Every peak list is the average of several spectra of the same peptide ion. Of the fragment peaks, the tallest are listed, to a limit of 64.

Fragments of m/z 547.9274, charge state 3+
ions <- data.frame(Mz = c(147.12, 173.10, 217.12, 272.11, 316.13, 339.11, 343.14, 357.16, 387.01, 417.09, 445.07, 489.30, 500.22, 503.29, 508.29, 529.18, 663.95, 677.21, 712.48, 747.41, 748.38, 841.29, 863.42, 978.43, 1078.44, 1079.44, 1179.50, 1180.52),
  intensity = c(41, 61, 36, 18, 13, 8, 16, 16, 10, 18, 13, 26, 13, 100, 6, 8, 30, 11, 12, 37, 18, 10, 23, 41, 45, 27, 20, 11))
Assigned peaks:
ion	m/z
y4	503.29
a2	173.10
y9	1078.44
y1	147.12
y6	747.41
y11(2+)	663.95
y9+i	1079.44
y8(2+)	489.30
y10	1179.50
b4-H2O	445.07
b3	316.13
y12-H2O(2+)	712.48
y10+i	1180.52
Putative peptide: EADFTTDDMILDKK 0.99
Modified residues: none | Explained intensity: 63% | Bond coverage: 7 of 13 | Order taken from the database: E1-D3, M9-I10, L11-K13

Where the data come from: Sample species: Zea mays. MS2 fragmentation method: HCD. Fragment tolerance: 0.5 m/z.